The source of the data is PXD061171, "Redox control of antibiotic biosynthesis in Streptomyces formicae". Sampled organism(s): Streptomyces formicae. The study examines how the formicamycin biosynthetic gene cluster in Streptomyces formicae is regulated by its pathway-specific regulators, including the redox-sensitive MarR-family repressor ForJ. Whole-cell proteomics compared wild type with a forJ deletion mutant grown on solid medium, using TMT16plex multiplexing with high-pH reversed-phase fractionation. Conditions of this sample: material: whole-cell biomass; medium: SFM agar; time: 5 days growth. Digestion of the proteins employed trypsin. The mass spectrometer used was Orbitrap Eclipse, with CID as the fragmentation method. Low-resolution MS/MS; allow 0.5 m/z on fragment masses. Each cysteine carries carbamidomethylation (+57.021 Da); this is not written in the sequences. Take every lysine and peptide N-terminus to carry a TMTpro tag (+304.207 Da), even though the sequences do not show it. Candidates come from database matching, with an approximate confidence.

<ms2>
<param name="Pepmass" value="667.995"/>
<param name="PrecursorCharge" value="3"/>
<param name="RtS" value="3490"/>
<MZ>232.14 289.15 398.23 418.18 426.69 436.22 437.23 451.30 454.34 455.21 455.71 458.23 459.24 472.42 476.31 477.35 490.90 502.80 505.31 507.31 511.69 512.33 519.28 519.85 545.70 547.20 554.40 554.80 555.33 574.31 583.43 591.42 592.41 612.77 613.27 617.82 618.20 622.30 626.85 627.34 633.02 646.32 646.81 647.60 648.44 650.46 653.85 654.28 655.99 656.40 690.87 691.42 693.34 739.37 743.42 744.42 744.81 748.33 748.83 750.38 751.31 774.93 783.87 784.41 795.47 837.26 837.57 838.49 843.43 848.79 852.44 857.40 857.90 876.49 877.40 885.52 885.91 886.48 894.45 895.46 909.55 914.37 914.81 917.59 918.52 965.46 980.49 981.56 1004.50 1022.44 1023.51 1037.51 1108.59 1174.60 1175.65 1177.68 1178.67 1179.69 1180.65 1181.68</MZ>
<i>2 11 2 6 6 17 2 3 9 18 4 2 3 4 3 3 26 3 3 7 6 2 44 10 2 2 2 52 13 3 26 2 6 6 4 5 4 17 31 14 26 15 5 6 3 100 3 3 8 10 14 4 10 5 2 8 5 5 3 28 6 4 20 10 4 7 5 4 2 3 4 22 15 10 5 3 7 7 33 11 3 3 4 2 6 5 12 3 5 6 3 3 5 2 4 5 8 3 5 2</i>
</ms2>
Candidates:
- TAGGGFGGAGAGSGADAFGGR (99%)
PTMs: only the fixed ones | Calculated mass: 2000.9625 Da | Bonds covered: 16 of 20 | Source protein: UL36 very large tegument protein (KY5_6700, A0A291QJH9) | Stretches of unproven order: T1-A2, G5-F6, G20-R21
Assignments:
232.14	y2
289.15	y3
418.18	y4-H2O
436.22	y4
437.23	y4 iso1
455.21	b8++
459.24	b2-H2O
477.35	b2
490.90	b9++
507.31	y5
511.69	y12++
519.28	b10++
554.80	b11++
583.43	b12++
591.42	b4
622.30	y6
626.85	b13++
646.32	b14-H2O++
690.87	b15++
693.34	y7
750.38	y8
751.31	y8 iso1
783.87	b17++
795.47	b6
852.44	b7
857.40	b18++
894.45	y10
895.46	y10 iso1
909.55	b8
965.46	y11
980.49	b9
981.56	b9 iso1
1022.44	y12
1023.51	y12 iso1
1037.51	b10
1108.59	b11